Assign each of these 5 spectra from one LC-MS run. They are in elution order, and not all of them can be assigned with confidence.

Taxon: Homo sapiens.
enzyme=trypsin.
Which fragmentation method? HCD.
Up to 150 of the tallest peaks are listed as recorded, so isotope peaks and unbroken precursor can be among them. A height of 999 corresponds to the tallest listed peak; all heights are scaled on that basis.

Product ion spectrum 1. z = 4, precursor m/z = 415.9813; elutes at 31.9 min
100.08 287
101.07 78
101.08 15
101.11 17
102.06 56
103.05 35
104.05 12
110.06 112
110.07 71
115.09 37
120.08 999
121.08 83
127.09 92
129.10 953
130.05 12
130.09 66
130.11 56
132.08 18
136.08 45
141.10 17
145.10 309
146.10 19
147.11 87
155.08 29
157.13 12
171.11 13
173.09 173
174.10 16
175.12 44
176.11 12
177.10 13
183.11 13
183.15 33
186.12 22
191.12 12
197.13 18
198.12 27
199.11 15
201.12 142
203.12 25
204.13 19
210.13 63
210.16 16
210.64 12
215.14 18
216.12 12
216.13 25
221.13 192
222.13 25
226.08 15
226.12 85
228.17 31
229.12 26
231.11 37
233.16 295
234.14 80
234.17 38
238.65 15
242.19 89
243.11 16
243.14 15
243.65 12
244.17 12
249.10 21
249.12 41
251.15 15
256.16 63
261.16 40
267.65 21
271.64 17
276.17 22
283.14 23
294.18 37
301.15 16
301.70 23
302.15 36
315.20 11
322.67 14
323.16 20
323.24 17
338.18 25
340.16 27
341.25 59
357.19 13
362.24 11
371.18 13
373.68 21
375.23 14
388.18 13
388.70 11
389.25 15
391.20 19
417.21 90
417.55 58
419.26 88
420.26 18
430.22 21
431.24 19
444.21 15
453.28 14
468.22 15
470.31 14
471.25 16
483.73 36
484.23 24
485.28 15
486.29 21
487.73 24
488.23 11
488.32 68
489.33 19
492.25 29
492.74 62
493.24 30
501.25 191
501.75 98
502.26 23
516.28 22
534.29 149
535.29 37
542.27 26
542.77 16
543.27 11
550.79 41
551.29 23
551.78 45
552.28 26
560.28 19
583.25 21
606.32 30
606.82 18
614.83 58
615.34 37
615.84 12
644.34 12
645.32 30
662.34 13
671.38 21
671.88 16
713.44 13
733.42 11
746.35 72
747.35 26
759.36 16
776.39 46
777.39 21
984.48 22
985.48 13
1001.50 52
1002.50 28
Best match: ATFIKVPQNQN[+0.9840]GKSK, probability 99%
PTMs: deamidation on N11
Molecular formula: C73H121N21O23
Bonds covered: 12 of 14
Source protein: Nucleolin (NCL, P19338)
Taxon: Homo sapiens
Peak identities:
| m/z | ion |
|---|---|
| 101.07 | Imm-Q |
| 101.11 | Imm-K |
| 120.08 | Imm-F |
| 121.08 | Imm-F iso1 |
| 129.10 | y1-H2O |
| 130.09 | y1-NH3 |
| 130.11 | y1-H2O iso1 |
| 145.10 | a2 |
| 146.10 | a2 iso1 |
| 147.11 | y1 |
| 155.08 | b2-H2O |
| 173.09 | b2 |
| 174.10 | b2 iso1 |
| 186.12 | int GK |
| 197.13 | int VP |
| 198.12 | int PQ-CO |
| 210.13 | y4^2+ |
| 210.64 | y4^2+ iso1 |
| 216.13 | y2-H2O |
| 221.13 | int TF-CO |
| 222.13 | int TF-CO iso1 |
| 226.12 | int PQ |
| 228.17 | int KV |
| 231.11 | int TF-H2O |
| 233.16 | int FI-CO |
| 234.14 | y2 |
| 234.17 | int FI-CO iso1 |
| 242.19 | int IK |
| 243.11 | int QN |
| 249.12 | int TF |
| 261.16 | int FI |
| 267.65 | y5^2+ |
| 301.15 | int N[+0.9840]GK |
| 322.67 | y6-H2O^2+ |
| 323.16 | y6-NH3^2+ |
| 340.16 | int PQN |
| 341.25 | int IKV |
| 362.24 | y3 |
| 388.18 | int N[+0.9840]GKS |
| 388.70 | y7^2+ |
| 389.25 | int FIK |
| 419.26 | y4 |
| 420.26 | y4 iso1 |
| 444.21 | y8-NH3^2+ |
| 453.28 | int KVPQ |
| 468.22 | int PQNQ |
| 488.32 | int FIKV |
| 489.33 | int FIKV iso1 |
| 492.25 | y9-H2O^2+ |
| 492.74 | y9-NH3^2+ |
| 493.24 | y9-NH3^2+ iso1 |
| 501.25 | y9^2+ |
| 501.75 | y9^2+ iso1 |
| 502.26 | y9^2+ iso2 |
| 516.28 | y5-H2O |
| 534.29 | y5 |
| 535.29 | y5 iso1 |
| 542.27 | y10-NH3^2+ |
| 542.77 | y10-NH3^2+ iso1 |
| 550.79 | y10^2+ |
| 551.29 | y10^2+ iso1 |
| 583.25 | int PQNQN[+0.9840] |
| 606.32 | y11-NH3^2+ |
| 606.82 | y11-NH3^2+ iso1 |
| 614.83 | y11^2+ |
| 615.34 | y11^2+ iso1 |
| 615.84 | y11^2+ iso2 |
| 644.34 | y6-H2O |
| 645.32 | y6-NH3 |
| 662.34 | y6 |
| 671.38 | y12^2+ |
| 671.88 | y12^2+ iso1 |
| 759.36 | y7-NH3 |
| 776.39 | y7 |
| 777.39 | y7 iso1 |
| 984.48 | y9-NH3 |
| 985.48 | y9-NH3 iso1 |
| 1001.50 | y9 |
| 1002.50 | y9 iso1 |

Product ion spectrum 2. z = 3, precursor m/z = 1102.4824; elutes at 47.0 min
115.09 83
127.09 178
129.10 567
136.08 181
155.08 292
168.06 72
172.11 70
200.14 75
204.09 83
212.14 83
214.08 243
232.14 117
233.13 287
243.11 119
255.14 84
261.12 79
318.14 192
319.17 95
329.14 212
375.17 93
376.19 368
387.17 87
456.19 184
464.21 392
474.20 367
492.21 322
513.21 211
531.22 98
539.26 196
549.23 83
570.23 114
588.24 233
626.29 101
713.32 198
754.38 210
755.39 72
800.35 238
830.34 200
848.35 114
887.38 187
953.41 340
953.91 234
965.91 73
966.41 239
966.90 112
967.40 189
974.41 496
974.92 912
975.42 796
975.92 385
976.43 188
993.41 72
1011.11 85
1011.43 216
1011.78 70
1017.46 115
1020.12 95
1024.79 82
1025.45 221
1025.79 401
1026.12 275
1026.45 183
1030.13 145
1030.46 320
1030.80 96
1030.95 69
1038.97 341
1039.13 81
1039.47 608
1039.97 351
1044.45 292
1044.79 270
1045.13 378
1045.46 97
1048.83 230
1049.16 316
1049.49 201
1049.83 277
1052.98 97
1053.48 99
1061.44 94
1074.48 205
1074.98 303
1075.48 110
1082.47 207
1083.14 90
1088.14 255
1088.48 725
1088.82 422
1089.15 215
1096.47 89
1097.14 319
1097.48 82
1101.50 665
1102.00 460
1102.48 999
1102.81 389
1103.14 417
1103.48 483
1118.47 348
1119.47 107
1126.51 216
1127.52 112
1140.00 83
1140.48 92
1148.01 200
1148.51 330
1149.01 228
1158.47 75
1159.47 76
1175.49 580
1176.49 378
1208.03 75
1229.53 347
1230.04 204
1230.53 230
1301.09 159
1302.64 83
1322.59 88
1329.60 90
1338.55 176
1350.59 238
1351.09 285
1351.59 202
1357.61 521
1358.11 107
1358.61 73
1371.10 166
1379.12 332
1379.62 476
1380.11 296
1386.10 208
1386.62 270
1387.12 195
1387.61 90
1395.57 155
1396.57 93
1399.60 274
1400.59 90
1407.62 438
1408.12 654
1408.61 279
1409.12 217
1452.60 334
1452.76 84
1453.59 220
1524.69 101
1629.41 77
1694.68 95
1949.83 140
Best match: SSGPYGGGGQYFAKPRN[+0.9840]QGGYGGSSSSSSYGSGR, probability 55%; alternatively SSGPYGGGGQYFAKPRNQ[+0.9840]GGYGGSSSSSSYGSGR, probability 45%
The site of the modification is ambiguous.
Source protein: Heterogeneous nuclear ribonucleoprotein A1 (HNRNPA1, P09651)
Taxon: Homo sapiens
Peak identities, taking the likeliest candidate:
| m/z | ion |
|---|---|
| 127.09 | int GP-CO |
| 136.08 | Imm-Y |
| 155.08 | int GP |
| 200.14 | int AK |
| 214.08 | b3-H2O |
| 232.14 | y2 |
| 243.11 | int GGQ |
| 261.12 | y5-H2O^2+ |
| 318.14 | int GPY |
| 319.17 | y3 |
| 329.14 | b4 |
| 375.17 | int GPYG |
| 376.19 | y4 |
| 464.21 | a5 |
| 474.20 | b5-H2O |
| 492.21 | b5 |
| 531.22 | b6-H2O |
| 539.26 | y5 |
| 549.23 | b6 |
| 588.24 | y13^2+ |
| 626.29 | y6 |
| 713.32 | y7 |
| 800.35 | y8 |
| 830.34 | b10-H2O |
| 848.35 | b10 |
| 887.38 | y9 |
| 965.91 | y20-H2O^2+ |
| 966.41 | y20-NH3^2+ |
| 966.90 | y20-NH3^2+ iso1 |
| 967.40 | y20-NH3^2+ iso2 |
| 974.41 | y10 |
| 974.92 | y20^2+ |
| 975.42 | y20^2+ iso1 |
| 975.92 | y20^2+ iso2 |
| 993.41 | b11-H2O |
| 1011.43 | b11 |
| 1025.45 | y31^3+ |
| 1025.79 | y31^3+ iso1 |
| 1026.12 | y31^3+ iso2 |
| 1026.45 | y31^3+ iso3 |
| 1030.46 | y21-NH3^2+ |
| 1038.97 | y21^2+ |
| 1039.47 | y21^2+ iso1 |
| 1039.97 | y21^2+ iso2 |
| 1061.44 | y11 |
| 1074.48 | y22^2+ |
| 1074.98 | y22^2+ iso1 |
| 1075.48 | y22^2+ iso2 |
| 1096.47 | precursor-H2O^3+ |
| 1102.48 | precursor^3+ |
| 1102.81 | precursor^3+ iso1 |
| 1103.14 | precursor^3+ iso2 |
| 1103.48 | precursor^3+ iso3 |
| 1118.47 | y12 |
| 1119.47 | y12 iso1 |
| 1140.48 | b12-H2O |
| 1148.01 | y23^2+ |
| 1148.51 | y23^2+ iso1 |
| 1149.01 | y23^2+ iso2 |
| 1158.47 | b12 |
| 1159.47 | b12 iso1 |
| 1175.49 | y13 |
| 1176.49 | y13 iso1 |
| 1229.53 | b13 |
| 1230.53 | b13 iso1 |
| 1338.55 | y14 |
| 1350.59 | y27^2+ |
| 1351.09 | y27^2+ iso1 |
| 1351.59 | y27^2+ iso2 |
| 1357.61 | b14 |
| 1358.61 | b14 iso1 |
| 1379.12 | y28^2+ |
| 1379.62 | y28^2+ iso1 |
| 1395.57 | y15 |
| 1396.57 | y15 iso1 |
| 1407.62 | y29^2+ |
| 1408.12 | y29^2+ iso1 |
| 1408.61 | y29^2+ iso2 |
| 1409.12 | y29^2+ iso3 |
| 1452.60 | y16 |

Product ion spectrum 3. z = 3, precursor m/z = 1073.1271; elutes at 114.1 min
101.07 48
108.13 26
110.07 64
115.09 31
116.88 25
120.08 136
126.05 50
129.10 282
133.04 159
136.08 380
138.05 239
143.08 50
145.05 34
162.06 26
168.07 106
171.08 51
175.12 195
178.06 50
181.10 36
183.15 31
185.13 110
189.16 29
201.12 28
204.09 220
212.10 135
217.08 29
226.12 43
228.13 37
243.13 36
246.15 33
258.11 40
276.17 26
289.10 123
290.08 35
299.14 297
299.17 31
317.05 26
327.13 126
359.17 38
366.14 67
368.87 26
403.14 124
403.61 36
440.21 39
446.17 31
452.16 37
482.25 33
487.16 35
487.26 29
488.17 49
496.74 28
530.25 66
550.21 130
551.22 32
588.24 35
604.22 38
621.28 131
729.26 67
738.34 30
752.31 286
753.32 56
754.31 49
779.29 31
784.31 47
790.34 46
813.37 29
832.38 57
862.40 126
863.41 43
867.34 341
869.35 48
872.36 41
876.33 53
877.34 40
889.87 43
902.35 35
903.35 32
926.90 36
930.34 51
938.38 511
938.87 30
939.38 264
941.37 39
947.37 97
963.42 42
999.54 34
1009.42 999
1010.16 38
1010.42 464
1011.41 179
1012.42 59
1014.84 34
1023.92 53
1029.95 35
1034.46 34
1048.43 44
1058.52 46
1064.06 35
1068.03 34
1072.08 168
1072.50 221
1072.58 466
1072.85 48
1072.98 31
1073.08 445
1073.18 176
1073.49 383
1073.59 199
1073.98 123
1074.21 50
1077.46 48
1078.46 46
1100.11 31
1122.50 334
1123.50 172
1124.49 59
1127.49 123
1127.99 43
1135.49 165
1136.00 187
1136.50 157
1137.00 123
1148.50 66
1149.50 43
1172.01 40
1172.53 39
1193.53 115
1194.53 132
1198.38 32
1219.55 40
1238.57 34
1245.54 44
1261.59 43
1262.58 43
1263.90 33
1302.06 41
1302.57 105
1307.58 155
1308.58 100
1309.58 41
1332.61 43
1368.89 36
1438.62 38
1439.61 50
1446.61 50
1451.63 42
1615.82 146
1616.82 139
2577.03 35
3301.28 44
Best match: YYC[+57.0215]QNFAPNFKESEMNAIAADMC[+57.0215]TNAR as its M+1 isotope, probability 90%
PTMs: carbamidomethylation on C3 and carbamidomethylation on C23
Molecular formula: C136H202N38O45S4
Bonds covered: 17 of 26
Source protein: Nucleus accumbens-associated protein 1 (NACC1, Q96RE7)
Taxon: Homo sapiens
Peak identities:
| m/z | ion |
|---|---|
| 101.07 | Imm-Q |
| 115.09 | int AA-CO |
| 120.08 | Imm-F |
| 133.04 | Imm-C(cam) |
| 136.08 | Imm-Y |
| 143.08 | int AA |
| 175.12 | y1 |
| 185.13 | int AI |
| 212.10 | int PN |
| 217.08 | int ES |
| 246.15 | y2 |
| 258.11 | int AAD |
| 276.17 | int FK |
| 289.10 | int C[+57.0215]Q |
| 299.14 | a2 |
| 299.17 | int NAI |
| 327.13 | b2 |
| 359.17 | int PNF |
| 403.14 | int C[+57.0215]QN |
| 446.17 | int EMNA |
| 452.16 | int YC[+57.0215]Q |
| 487.16 | b3 |
| 487.26 | int PNFK |
| 550.21 | int C[+57.0215]QNF |
| 621.28 | y5 |
| 729.26 | b5 |
| 752.31 | y6 |
| 753.32 | y6 iso1 |
| 754.31 | y6 iso2 |
| 867.34 | y7 |
| 876.33 | b6 |
| 877.34 | b6 iso1 |
| 889.87 | b14^2+ |
| 930.34 | b7-NH3 |
| 938.38 | y8 |
| 939.38 | y8 iso1 |
| 947.37 | b7 |
| 1009.42 | y9 |
| 1010.42 | y9 iso1 |
| 1029.95 | y18^2+ |
| 1122.50 | y10 |
| 1123.50 | y10 iso1 |
| 1135.49 | y20^2+ |
| 1136.00 | y20^2+ iso1 |
| 1136.50 | y20^2+ iso2 |
| 1137.00 | y20^2+ iso3 |
| 1193.53 | y11 |
| 1194.53 | y11 iso1 |
| 1307.58 | y12 |
| 1308.58 | y12 iso1 |
| 1309.58 | y12 iso2 |
| 1438.62 | y13 |
| 1439.61 | y13 iso1 |

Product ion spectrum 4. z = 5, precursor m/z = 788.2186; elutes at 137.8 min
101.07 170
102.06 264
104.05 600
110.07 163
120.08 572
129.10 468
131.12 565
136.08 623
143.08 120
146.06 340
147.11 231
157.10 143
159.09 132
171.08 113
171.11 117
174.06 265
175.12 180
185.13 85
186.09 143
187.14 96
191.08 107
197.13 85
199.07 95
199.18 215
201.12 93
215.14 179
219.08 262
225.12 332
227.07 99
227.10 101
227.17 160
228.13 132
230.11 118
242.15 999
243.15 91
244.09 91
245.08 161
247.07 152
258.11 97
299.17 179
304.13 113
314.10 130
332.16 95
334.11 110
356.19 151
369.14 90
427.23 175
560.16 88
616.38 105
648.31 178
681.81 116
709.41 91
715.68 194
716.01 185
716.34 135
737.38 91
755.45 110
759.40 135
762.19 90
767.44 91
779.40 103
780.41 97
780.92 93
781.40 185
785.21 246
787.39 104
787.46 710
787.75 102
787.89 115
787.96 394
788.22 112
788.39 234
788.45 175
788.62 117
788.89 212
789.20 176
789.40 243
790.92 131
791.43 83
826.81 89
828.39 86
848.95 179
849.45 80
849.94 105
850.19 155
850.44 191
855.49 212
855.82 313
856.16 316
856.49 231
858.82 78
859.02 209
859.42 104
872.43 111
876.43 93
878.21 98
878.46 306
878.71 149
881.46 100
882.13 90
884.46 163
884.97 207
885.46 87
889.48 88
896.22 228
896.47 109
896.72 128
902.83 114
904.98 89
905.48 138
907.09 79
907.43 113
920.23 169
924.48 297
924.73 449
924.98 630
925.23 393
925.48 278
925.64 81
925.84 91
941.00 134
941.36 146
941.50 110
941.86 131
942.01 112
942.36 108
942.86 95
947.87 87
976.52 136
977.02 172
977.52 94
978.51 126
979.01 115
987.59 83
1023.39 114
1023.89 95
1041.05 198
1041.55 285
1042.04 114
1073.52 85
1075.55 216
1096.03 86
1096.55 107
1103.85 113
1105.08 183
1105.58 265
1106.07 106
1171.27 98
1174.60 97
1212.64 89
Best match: LQNALNEQRVEFATLQEALAHALTEKEGKDQELAK as its M+1 isotope, probability 85%; alternatively other, probability 15%
PTMs: none
Molecular formula: C170H279N49O58
Bonds covered: 10 of 34
Source protein: Nuclear mitotic apparatus protein 1 (NUMA1, Q14980)
Taxon: Homo sapiens
Peak identities:
| m/z | ion |
|---|---|
| 101.07 | Imm-Q |
| 102.06 | Imm-E |
| 110.07 | Imm-H |
| 120.08 | Imm-F |
| 129.10 | y1-H2O |
| 147.11 | y1 |
| 201.12 | y2-NH3 |
| 225.12 | b2-NH3 |
| 242.15 | b2 |
| 243.15 | b2 iso1 |
| 299.17 | int NAL |
| 356.19 | b3 |
| 427.23 | b4 |
| 848.95 | y15^2+ |
| 849.45 | y15^2+ iso1 |
| 884.46 | y16^2+ |
| 884.97 | y16^2+ iso1 |
| 941.00 | y17^2+ |
| 941.50 | y17^2+ iso1 |
| 942.01 | y17^2+ iso2 |
| 976.52 | y18^2+ |
| 977.02 | y18^2+ iso1 |
| 977.52 | y18^2+ iso2 |
| 1041.05 | y19^2+ |
| 1041.55 | y19^2+ iso1 |
| 1042.04 | y19^2+ iso2 |
| 1096.55 | y20-NH3^2+ |
| 1105.08 | y20^2+ |
| 1105.58 | y20^2+ iso1 |
| 1106.07 | y20^2+ iso2 |

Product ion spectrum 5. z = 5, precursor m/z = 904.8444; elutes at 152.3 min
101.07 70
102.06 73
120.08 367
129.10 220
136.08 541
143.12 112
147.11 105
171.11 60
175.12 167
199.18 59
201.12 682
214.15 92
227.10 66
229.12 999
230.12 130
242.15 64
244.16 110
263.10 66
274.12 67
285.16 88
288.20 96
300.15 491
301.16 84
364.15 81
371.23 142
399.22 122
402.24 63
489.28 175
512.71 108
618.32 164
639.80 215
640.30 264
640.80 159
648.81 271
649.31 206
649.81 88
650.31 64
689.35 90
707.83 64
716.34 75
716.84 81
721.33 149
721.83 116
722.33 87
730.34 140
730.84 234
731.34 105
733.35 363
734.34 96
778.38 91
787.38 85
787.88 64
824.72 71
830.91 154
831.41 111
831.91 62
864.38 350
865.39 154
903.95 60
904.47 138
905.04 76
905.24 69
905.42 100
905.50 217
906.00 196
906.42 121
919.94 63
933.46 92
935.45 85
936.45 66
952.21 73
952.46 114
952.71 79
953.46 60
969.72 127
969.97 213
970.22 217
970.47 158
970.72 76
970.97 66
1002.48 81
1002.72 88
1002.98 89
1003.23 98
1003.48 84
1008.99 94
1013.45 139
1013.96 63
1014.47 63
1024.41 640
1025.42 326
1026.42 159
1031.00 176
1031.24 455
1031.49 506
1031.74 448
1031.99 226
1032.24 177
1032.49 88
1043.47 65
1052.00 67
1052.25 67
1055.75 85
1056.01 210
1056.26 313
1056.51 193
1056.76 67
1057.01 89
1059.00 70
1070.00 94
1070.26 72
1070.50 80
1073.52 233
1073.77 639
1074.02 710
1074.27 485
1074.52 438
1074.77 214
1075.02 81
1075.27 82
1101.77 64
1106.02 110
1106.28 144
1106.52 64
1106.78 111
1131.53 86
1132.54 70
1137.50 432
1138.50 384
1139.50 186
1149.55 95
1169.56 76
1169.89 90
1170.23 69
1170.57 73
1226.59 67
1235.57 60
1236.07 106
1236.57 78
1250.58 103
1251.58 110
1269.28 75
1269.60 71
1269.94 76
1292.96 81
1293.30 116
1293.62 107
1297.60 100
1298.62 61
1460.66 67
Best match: VEAVNMAEGIIHDTETKMEEFKDQLPADEC[+57.0215]NKLKEEISK as its M+1 isotope, probability 90%
PTMs: carbamidomethylation on C30
Molecular formula: C192H312N50O69S3
Bonds covered: 9 of 38
Source protein: Stress-70 protein, mitochondrial (HSPA9, P38646)
Taxon: Homo sapiens
Peak identities:
| m/z | ion |
|---|---|
| 101.07 | Imm-Q |
| 102.06 | Imm-E |
| 120.08 | Imm-F |
| 129.10 | y1-H2O |
| 147.11 | y1 |
| 201.12 | a2 |
| 229.12 | b2 |
| 230.12 | b2 iso1 |
| 285.16 | int AVN |
| 300.15 | b3 |
| 301.16 | b3 iso1 |
| 371.23 | a4 |
| 399.22 | b4 |
| 689.35 | y11^2+ |
| 830.91 | y14^2+ |
| 831.41 | y14^2+ iso1 |
| 831.91 | y14^2+ iso2 |
| 919.94 | b17^2+ |
| 1008.99 | y17^2+ |
| 1131.53 | y28^3+ |